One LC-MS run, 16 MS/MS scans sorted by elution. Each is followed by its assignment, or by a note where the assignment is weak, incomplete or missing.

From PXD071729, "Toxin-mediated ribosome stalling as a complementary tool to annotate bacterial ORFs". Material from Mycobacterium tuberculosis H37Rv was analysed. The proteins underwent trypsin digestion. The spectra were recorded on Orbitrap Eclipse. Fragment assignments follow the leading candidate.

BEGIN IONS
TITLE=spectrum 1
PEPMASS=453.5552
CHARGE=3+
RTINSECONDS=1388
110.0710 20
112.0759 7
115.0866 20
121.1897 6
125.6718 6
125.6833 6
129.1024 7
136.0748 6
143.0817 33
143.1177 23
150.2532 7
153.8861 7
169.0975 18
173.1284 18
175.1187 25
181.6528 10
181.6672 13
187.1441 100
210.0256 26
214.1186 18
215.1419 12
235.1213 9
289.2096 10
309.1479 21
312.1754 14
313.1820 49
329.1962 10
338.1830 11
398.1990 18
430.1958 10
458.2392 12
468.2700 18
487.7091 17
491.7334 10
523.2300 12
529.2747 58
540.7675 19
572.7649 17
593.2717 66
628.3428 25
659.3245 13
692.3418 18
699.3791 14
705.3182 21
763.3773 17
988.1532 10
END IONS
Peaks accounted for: 187.1441 (a2), 175.1187 (y1), 110.0710 (immonium H), 540.7675 (y10-CH4SO^2+), 398.1990 (y7-CH4SO^2+), 572.7649 (y10^2+), 487.7091 (y8^2+), 215.1419 (b2), 523.2300 (y9^2+), 430.1958 (y7^2+)
Matches:
- TIVADHQQSGM(ox)R 90%
Likely interfering peptide: AAAVAEAM(ox)R (2+), giving 143.0817 (b2), 214.1186 (b3), 593.2717 (y5), 692.3418 (y6), 763.3773 (y7)

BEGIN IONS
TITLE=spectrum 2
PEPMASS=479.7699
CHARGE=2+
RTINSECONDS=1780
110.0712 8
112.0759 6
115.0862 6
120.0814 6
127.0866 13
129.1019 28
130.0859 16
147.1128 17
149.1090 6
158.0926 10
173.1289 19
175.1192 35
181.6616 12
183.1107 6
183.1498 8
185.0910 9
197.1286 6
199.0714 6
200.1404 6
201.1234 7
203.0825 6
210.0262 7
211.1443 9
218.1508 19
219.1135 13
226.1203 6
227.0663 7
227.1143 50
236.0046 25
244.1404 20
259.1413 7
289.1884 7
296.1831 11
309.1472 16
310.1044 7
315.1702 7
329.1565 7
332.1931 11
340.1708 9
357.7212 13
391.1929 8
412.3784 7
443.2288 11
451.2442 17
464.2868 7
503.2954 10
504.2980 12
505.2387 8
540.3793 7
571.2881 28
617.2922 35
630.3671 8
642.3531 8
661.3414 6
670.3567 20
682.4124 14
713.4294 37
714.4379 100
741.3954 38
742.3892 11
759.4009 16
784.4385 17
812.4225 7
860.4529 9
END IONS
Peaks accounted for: 741.3954 (b7), 129.1019 (y1-H2O), 571.2881 (b5), 670.3567 (b6), 218.1508 (y2), 784.4385 (a8), 147.1128 (y1), 130.0859 (y1-NH3), 201.1234 (y2-NH3), 289.1884 (y3), 812.4225 (b8), 329.1565 (b3), 200.1404 (y2-H2O)
Matches:
- RGDLEVAAK 99%

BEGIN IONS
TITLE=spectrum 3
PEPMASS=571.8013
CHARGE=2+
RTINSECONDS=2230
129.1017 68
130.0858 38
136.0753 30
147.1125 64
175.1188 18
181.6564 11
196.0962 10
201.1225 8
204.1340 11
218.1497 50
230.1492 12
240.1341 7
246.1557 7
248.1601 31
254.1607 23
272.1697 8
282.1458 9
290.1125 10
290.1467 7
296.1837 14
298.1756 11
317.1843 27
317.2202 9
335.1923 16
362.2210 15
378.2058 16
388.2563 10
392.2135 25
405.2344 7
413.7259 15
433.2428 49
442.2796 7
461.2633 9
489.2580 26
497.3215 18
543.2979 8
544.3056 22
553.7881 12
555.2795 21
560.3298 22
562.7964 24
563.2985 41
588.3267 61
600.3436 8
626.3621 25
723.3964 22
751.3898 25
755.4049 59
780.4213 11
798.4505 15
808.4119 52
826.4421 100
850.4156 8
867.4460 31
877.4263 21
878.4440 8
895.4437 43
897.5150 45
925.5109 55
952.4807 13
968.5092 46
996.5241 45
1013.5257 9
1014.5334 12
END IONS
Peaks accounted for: 129.1017 (y1-H2O), 147.1125 (y1), 588.3267 (b5), 808.4119 (b7), 895.4437 (b8), 130.0858 (y1-NH3), 248.1601 (y2), 867.4460 (a8), 136.0753 (immonium Y), 317.1843 (y3-H2O), 489.2580 (b4), 751.3898 (b6), 392.2135 (y4), 562.7964 (precursor-H2O^2+), 560.3298 (a5), 723.3964 (a6), 555.2795 (y5), 877.4263 (b8-H2O), 335.1923 (y3), 230.1492 (y2-H2O), 780.4213 (a7), 461.2633 (a4)
Matches:
- RANFVYGSTK 99%
Likely interfering peptide: RAVAVEEAVAK (2+), giving 218.1497 (y2), 317.2202 (y3), 388.2563 (y4), 497.3215 (b5), 626.3621 (b6), 755.4049 (b7), 826.4421 (b8), 925.5109 (b9)

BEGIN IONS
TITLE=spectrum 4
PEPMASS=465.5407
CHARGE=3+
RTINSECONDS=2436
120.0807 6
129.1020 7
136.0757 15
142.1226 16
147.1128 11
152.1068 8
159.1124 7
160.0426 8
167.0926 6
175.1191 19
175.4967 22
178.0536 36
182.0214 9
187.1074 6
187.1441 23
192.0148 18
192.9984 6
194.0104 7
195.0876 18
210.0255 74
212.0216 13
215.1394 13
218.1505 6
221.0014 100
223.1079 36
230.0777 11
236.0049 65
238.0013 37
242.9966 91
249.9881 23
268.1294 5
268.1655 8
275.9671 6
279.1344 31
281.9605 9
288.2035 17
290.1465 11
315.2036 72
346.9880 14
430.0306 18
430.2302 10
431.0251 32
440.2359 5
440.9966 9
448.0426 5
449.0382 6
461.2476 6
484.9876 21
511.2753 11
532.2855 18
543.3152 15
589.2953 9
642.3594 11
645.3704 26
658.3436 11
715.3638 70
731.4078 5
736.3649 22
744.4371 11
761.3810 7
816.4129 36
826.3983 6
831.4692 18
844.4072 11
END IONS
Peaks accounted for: 715.3638 (y6), 223.1079 (a2), 175.1191 (y1), 136.0757 (immonium Y), 511.2753 (y4), 844.4072 (y7), 658.3436 (y5), 120.0807 (immonium F), 826.3983 (y7-H2O), 440.2359 (y3)
Matches:
- SYDNAEGFAQHR 90%
Likely interfering peptide: LTGDIDPAK (2+), giving 147.1128 (y1), 215.1394 (b2), 218.1505 (y2), 315.2036 (y3), 430.2302 (y4), 543.3152 (y5), 816.4129 (y8)

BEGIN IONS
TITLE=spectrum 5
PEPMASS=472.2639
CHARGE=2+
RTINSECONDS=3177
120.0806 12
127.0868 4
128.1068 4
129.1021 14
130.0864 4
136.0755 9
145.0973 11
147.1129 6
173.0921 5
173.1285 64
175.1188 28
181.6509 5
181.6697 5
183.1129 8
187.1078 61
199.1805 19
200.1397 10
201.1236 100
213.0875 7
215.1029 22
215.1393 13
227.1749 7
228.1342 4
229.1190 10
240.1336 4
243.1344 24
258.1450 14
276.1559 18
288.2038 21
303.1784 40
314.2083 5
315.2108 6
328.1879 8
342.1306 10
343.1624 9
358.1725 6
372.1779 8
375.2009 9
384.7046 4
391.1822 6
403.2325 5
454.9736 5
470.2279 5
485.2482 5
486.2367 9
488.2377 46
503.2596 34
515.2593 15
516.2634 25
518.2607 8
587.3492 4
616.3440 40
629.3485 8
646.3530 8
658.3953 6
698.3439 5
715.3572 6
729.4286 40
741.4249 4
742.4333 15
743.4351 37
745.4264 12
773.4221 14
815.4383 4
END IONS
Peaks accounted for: 187.1078 (a2), 616.3440 (y5), 729.4286 (y6), 503.2596 (y4), 175.1188 (y1), 215.1029 (b2), 375.2009 (y3), 486.2367 (y4-NH3), 328.1879 (b3), 358.1725 (y3-NH3), 485.2482 (y4-H2O)
Matches:
- DVLLQAER 99%

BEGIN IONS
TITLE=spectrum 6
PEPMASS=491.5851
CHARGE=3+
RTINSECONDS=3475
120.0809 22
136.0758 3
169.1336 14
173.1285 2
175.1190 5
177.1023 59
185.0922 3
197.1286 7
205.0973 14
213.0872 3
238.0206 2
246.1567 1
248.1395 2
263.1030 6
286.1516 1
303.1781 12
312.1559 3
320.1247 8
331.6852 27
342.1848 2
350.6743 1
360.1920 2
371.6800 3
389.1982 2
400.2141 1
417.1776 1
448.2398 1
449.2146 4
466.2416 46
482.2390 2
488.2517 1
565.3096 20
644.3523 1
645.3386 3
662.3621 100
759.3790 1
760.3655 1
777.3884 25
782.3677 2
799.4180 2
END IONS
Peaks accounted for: 320.1247 (b3-H2O), 175.1190 (y1), 136.0758 (immonium Y)
Matches:
- YSSAYELEGAVKR 60%

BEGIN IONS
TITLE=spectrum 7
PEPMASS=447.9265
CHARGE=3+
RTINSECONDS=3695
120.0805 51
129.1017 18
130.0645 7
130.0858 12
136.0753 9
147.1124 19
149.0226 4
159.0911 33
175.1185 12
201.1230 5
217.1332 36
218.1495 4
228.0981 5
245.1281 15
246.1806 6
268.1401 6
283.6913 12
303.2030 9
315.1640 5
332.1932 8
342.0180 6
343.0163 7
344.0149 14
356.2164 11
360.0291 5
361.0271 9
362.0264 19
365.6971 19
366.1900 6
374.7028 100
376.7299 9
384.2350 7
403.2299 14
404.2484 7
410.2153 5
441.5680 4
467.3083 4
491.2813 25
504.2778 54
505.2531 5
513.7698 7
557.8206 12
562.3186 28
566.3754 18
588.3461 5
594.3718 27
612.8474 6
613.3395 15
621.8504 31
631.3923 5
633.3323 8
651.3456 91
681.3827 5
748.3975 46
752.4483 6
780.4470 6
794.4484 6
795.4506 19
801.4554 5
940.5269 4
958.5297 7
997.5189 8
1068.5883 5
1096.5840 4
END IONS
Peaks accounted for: 374.7028 (y7^2+), 748.3975 (y7), 159.0911 (immonium W), 621.8504 (y11^2+), 562.3186 (y6), 594.3718 (b5), 491.2813 (y5), 147.1124 (y1), 365.6971 (y7-H2O^2+), 129.1017 (y1-H2O), 566.3754 (a5), 613.3395 (y11-NH3^2+), 557.8206 (y10^2+), 130.0858 (y1-NH3), 303.2030 (y3), 958.5297 (y9), 404.2484 (y4), 384.2350 (b3), 366.1900 (y7-NH3^2+), 780.4470 (b6), 612.8474 (y11-H2O^2+), 246.1806 (y2), 1068.5883 (a10), 940.5269 (y9-H2O), 1096.5840 (b10)
Matches:
- VQRPLWASTGVK 99%
Likely interfering peptide: FPFTANAK (2+), giving 218.1495 (y2), 245.1281 (b2), 332.1932 (y3), 403.2299 (y4), 504.2778 (y5), 651.3456 (y6)

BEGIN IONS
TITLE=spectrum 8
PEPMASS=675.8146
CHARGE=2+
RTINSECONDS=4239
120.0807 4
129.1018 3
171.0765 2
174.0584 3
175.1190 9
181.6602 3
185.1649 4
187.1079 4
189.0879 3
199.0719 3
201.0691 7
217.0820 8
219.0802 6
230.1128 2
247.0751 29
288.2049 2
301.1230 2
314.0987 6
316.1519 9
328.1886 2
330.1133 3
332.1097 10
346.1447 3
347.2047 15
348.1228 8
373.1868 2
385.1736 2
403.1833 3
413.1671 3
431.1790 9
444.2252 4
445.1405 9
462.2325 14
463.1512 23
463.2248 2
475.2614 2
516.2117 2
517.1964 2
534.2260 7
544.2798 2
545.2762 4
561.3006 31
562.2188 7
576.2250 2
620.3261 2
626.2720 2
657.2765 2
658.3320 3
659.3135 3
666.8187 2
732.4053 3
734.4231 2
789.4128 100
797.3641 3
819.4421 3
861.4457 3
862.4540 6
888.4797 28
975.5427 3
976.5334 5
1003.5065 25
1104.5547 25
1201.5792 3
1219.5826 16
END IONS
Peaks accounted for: 789.4128 (y7), 561.3006 (y5), 247.0751 (b2), 888.4797 (y8), 1104.5547 (y10), 1003.5065 (y9), 463.1512 (b4), 1219.5826 (y11), 347.2047 (y3), 462.2325 (y4), 332.1097 (int. DTD), 316.1519 (int. TDV), 175.1190 (y1), 431.1790 (int. DTDV), 445.1405 (b4-H2O), 348.1228 (b3), 217.0820 (int. DT), 534.2260 (a5), 562.2188 (b5), 219.0802 (a2), 314.0987 (int. DTD-H2O), 444.2252 (y4-H2O), 1201.5792 (y11-H2O), 199.0719 (int. DT-H2O), 330.1133 (b3-H2O), 189.0879 (int. DT-CO), 328.1886 (int. DVL)
Matches:
- MDTDVLDVDTAR 99%

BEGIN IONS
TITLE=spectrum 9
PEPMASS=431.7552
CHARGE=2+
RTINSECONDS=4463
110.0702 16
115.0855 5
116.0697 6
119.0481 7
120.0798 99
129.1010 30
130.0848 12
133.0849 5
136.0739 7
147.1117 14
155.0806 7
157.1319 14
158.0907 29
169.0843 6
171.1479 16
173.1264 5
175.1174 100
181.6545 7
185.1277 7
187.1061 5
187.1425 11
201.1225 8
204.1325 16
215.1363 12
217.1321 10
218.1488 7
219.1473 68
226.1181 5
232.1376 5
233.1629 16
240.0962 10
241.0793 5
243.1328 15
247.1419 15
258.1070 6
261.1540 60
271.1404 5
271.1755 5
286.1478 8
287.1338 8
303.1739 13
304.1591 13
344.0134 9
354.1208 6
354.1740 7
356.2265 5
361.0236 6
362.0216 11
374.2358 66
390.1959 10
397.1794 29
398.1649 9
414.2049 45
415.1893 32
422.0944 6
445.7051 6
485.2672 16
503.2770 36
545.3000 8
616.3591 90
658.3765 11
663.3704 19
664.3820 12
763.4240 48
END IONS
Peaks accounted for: 120.0798 (immonium F), 616.3591 (y6), 219.1473 (a2), 374.2358 (y4), 261.1540 (y3), 763.4240 (y7), 503.2770 (y5), 129.1010 (y1-H2O), 204.1325 (y2), 485.2672 (y5-H2O), 243.1328 (int. LE), 247.1419 (b2), 147.1117 (y1), 130.0848 (y1-NH3), 215.1363 (int. LE-CO), 390.1959 (int. FLE), 356.2265 (y4-H2O), 187.1061 (y2-NH3)
Matches:
- VFLELGGK 99%

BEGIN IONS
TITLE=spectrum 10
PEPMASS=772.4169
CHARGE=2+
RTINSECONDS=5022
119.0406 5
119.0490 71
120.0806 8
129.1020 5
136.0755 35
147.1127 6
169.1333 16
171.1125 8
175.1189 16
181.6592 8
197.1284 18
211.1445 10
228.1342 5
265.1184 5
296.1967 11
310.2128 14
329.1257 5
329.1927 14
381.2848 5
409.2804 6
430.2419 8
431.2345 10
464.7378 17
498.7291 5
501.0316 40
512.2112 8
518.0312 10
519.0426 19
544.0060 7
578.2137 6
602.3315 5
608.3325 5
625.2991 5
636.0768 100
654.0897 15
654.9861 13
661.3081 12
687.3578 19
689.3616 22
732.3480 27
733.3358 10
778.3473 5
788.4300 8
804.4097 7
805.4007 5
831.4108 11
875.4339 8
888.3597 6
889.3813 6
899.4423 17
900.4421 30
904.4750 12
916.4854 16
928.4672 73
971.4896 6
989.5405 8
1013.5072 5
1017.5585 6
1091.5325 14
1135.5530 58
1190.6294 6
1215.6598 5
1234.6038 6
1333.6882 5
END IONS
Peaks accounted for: 1135.5530 (y11), 136.0755 (immonium Y), 175.1189 (y1), 310.2128 (b3), 211.1445 (b2), 875.4339 (y9), 409.2804 (b4), 1333.6882 (y13), 381.2848 (a4)
Matches:
- IPVVPYAPYGPGSAR 90%
Likely interfering peptide: EYSDTQSLAEVYPVAC(cam)ATPGR (3+), giving 329.1927 (y3), 430.2419 (y4), 661.3081 (y6), 732.3480 (y7), 831.4108 (y8), 928.4672 (y9), 1091.5325 (y10)

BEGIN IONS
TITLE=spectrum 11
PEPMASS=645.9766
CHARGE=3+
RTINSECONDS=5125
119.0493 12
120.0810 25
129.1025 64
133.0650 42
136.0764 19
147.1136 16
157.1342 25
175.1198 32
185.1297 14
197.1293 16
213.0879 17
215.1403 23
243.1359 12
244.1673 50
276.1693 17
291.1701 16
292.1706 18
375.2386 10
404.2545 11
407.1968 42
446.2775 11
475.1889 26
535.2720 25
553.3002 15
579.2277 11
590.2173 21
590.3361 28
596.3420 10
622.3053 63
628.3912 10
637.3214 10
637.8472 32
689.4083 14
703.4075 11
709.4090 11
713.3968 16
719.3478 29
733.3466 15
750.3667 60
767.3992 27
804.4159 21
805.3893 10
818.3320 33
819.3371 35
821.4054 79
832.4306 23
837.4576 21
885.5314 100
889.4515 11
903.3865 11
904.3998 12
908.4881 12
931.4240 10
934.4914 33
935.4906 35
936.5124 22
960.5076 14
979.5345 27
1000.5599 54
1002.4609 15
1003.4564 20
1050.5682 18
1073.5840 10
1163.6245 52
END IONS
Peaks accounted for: 821.4054 (y7), 622.3053 (y5), 750.3667 (y6), 935.4906 (y8 13C), 934.4914 (y8), 175.1198 (y1), 475.1889 (int. PDFD), 157.1342 (a2), 120.0810 (immonium F), 535.2720 (y4), 590.2173 (int. PDFDD), 276.1693 (y2), 733.3466 (y6-NH3), 1002.4609 (b9), 185.1297 (b2), 903.3865 (b8), 375.2386 (y3)
Matches:
- LAPDFDDEVIAQSC(cam)VTR 99%

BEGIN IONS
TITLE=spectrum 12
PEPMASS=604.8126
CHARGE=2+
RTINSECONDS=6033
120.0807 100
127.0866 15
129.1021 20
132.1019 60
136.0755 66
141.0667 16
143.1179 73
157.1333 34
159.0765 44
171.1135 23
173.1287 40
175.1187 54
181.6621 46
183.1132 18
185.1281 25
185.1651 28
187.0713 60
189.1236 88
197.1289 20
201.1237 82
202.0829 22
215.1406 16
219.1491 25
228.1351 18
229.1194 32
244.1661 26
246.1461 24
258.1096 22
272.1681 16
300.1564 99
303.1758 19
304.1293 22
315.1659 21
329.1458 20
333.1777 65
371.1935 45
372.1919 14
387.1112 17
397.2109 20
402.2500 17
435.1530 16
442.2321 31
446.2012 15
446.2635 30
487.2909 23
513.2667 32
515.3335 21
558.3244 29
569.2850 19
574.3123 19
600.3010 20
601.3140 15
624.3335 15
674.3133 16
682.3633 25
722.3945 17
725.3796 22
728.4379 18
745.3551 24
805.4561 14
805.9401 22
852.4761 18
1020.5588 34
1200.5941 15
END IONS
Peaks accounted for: 300.1564 (b3), 189.1236 (y2), 136.0755 (immonium Y), 333.1777 (y4), 132.1019 (y1), 187.0713 (b2), 371.1935 (b4), 159.0765 (a2), 513.2667 (b6), 442.2321 (b5), 446.2635 (y5), 745.3551 (b8-H2O), 246.1461 (y3), 171.1135 (y2-H2O), 202.0829 (int. SGG), 315.1659 (y4-H2O), 600.3010 (b7), 228.1351 (y3-H2O)
Matches:
- DALAAASYLSGGL 99%

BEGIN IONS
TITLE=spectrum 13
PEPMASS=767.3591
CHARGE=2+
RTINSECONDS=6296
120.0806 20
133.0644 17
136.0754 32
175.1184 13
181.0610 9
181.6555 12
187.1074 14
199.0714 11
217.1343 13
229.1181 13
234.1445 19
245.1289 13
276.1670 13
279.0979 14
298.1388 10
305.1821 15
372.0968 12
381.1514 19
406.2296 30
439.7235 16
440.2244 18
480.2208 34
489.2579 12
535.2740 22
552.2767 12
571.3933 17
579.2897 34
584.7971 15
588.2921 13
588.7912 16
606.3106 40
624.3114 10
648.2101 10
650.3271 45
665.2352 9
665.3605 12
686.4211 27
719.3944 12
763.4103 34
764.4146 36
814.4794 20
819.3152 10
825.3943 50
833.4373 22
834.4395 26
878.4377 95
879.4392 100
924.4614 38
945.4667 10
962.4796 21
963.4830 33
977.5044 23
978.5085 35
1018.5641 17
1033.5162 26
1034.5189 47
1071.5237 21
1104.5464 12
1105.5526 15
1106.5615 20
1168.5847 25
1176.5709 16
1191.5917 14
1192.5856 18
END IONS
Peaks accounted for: 825.3943 (y6), 924.4614 (y7), 136.0754 (immonium Y), 1168.5847 (y9), 1071.5237 (y8), 120.0806 (immonium F), 584.7971 (y9^2+), 279.0979 (b2), 175.1184 (y1), 276.1670 (y2), 665.3605 (y5), 552.2767 (y4)
Matches:
- YDSPFVC(cam)IFETR 99%
Likely interfering peptide: DGAHVVAIDVESAAENLAETASK (3+), giving 234.1445 (y2), 305.1821 (y3), 381.1514 (b4), 406.2296 (y4), 480.2208 (b5), 535.2740 (y5), 579.2897 (b6), 606.3106 (y6), 650.3271 (b7), 719.3944 (y7), 763.4103 (b8), 833.4373 (y8), 878.4377 (b9), 962.4796 (y9), 977.5044 (b10), 1033.5162 (y10), 1191.5917 (y12)

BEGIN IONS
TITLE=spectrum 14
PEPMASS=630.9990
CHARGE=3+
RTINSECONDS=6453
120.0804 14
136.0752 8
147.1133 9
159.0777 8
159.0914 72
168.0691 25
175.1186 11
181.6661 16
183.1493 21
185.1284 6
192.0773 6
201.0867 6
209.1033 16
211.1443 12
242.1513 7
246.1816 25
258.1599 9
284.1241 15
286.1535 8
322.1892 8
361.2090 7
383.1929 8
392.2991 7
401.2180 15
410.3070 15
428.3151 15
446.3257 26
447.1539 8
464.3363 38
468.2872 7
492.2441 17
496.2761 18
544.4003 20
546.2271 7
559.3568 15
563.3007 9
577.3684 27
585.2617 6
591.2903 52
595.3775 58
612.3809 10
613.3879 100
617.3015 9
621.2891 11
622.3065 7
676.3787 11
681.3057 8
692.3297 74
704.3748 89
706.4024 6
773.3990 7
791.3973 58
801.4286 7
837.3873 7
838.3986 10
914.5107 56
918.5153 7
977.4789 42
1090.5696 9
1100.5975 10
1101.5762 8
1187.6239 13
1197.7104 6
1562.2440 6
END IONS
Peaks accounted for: 704.3748 (b7), 692.3297 (y6), 159.0914 (immonium W), 791.3973 (y7), 914.5107 (b9), 591.2903 (b6), 977.4789 (y8), 246.1816 (y2), 183.1493 (int. LP-CO), 496.2761 (int. PADVL), 209.1033 (b2), 401.2180 (b8^2+), 284.1241 (int. PAD), 1187.6239 (y10), 211.1443 (int. LP), 676.3787 (a7), 621.2891 (y5), 1100.5975 (b10), 1090.5696 (y9), 258.1599 (int. WV-CO), 147.1133 (y1), 383.1929 (int. PADV), 447.1539 (int. AEMD), 286.1535 (int. WV), 801.4286 (b8), 361.2090 (y3), 201.0867 (int. AE)
Matches:
- AHPADVLPLWVAEMDVK 99%

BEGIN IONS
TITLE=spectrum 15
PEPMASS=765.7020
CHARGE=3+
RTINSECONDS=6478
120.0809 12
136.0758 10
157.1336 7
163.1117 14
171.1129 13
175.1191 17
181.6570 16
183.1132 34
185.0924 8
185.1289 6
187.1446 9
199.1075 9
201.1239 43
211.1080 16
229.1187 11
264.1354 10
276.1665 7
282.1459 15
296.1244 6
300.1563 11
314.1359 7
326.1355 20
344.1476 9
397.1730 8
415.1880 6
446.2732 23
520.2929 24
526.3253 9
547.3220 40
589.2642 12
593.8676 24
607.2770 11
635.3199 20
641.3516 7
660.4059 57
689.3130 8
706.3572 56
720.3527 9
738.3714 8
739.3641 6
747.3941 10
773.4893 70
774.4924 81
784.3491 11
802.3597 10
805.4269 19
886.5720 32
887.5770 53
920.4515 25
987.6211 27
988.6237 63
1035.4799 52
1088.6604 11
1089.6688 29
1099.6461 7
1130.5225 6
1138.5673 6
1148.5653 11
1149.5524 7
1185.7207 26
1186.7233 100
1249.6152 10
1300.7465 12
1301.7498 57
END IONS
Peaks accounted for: 706.3572 (y6), 1035.4799 (y9), 920.4515 (y8), 520.2929 (y4), 635.3199 (y5), 805.4269 (y7), 175.1191 (y1), 120.0809 (immonium F), 1148.5653 (y10), 784.3491 (b8-H2O), 802.3597 (b8), 1249.6152 (y11), 738.3714 (y13-H2O^2+), 689.3130 (int. PFTIDD), 157.1336 (a2), 185.1289 (b2)
Matches:
- IAEDASQSPFTIDDVADTLMR 98%
Likely interfering peptide: EVDPTTLLLTGLTR (2+), giving 229.1187 (b2), 276.1665 (y2), 344.1476 (b3), 446.2732 (y4), 547.3220 (y5), 660.4059 (y6), 773.4893 (y7), 886.5720 (y8), 987.6211 (y9), 1185.7207 (y11), 1300.7465 (y12)

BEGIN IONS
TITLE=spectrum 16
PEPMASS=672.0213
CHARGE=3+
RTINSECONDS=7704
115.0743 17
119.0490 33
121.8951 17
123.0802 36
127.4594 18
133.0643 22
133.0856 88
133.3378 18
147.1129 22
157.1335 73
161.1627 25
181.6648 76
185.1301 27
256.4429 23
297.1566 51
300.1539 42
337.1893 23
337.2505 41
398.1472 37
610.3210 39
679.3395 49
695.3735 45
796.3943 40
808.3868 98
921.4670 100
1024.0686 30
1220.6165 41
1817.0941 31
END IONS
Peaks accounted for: 921.4670 (y8), 808.3868 (y7), 157.1335 (a2), 297.1566 (int. PAQ), 679.3395 (y6), 695.3735 (b7), 300.1539 (b3), 1220.6165 (y11), 610.3210 (int. PAQVVD), 185.1301 (b2), 147.1129 (y1)
Matches:
- ALDPAQVVDALLEQAEGFK 90%